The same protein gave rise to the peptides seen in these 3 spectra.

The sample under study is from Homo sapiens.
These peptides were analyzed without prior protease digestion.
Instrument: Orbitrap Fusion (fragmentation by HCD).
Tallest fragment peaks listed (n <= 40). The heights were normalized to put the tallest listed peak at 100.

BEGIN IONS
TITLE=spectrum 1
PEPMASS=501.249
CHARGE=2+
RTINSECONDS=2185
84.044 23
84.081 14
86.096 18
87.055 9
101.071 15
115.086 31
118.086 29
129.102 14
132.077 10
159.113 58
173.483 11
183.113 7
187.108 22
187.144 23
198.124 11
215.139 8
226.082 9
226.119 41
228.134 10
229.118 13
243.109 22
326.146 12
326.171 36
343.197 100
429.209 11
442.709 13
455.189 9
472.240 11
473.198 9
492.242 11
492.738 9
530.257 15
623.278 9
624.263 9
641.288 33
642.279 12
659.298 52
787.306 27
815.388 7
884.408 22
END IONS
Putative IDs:
1. SVNQTEPQV	99%
Fragment annotation: imm E-H2O (84.044); imm N (87.055); imm Q (101.071); y(1) (118.086); a(2) (159.113); b(2) (187.108); internal PQ-CO (198.124); internal PQ (226.119); y(2)-H2O (228.134); y(2)-NH3 (229.118); internal NQ (243.109); y(3)-NH3 (326.171); y(3) (343.197); b(4) (429.209); y(4) (472.240); internal NQTE (473.198); precursor-H2O^2+ (492.242); precursor-NH3^2+ (492.738); b(5) (530.257); b(6)-H2O (641.288); b(6)-NH3 (642.279); b(6) (659.298); y(7) (815.388); b(8) (884.408)

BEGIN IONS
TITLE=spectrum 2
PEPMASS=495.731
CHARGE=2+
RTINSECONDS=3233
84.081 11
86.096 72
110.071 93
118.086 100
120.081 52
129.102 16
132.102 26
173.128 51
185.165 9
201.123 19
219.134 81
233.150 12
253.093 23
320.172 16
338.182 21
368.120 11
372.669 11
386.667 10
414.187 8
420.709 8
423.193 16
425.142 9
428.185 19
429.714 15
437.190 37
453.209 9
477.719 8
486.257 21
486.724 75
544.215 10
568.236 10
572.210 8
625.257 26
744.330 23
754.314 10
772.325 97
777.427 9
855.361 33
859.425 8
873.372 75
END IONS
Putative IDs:
1. SLHDDGFTV	99%
Fragment annotation: imm L/I (86.096); imm H (110.071); y(1) (118.086); imm F (120.081); a(2) (173.128); b(2) (201.123); y(2) (219.134); internal HD (253.093); b(3)-H2O (320.172); b(3) (338.182); internal HDD (368.120); b(7)^2+ (386.667); internal HDDG (425.142); b(8)-H2O^2+ (428.185); b(8)^2+ (437.190); b(4) (453.209); precursor-H2O^2+ (486.724); b(5) (568.236); b(6) (625.257); a(7) (744.330); b(7)-H2O (754.314); b(7) (772.325); b(8)-H2O (855.361); b(8) (873.372)

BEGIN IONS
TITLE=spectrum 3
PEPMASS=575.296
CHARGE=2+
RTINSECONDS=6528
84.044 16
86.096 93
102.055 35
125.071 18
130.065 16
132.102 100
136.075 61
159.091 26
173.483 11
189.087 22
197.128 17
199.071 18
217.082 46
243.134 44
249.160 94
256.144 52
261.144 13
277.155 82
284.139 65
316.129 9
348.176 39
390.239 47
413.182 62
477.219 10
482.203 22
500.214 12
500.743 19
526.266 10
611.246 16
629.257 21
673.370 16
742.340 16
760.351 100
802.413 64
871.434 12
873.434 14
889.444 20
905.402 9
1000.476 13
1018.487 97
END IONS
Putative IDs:
1. YILPWESEL	99%
Fragment annotation: imm E-H2O (84.044); imm L/I (86.096); imm E (102.055); y(1) (132.102); imm Y (136.075); imm W (159.091); internal ES-CO (189.087); internal ES-H2O (199.071); internal ES (217.082); y(2)-H2O (243.134); a(2) (249.160); internal PW-CO (256.144); y(2) (261.144); b(2) (277.155); internal PW (284.139); internal WE (316.129); y(3) (348.176); b(3) (390.239); internal PWE (413.182); y(4) (477.219); internal PWES (500.214); internal LPWE (526.266); internal PWESE (629.257); b(5) (673.370); y(6)-H2O (742.340); y(6) (760.351); b(6) (802.413); b(7)-H2O (871.434); y(7) (873.434); b(7) (889.444); b(8)-H2O (1000.476); b(8) (1018.487)

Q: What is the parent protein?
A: Dual E2 ubiquitin-conjugating enzyme/E3 ubiquitin-protein ligase BIRC6 (BIRC6, Q9NR09).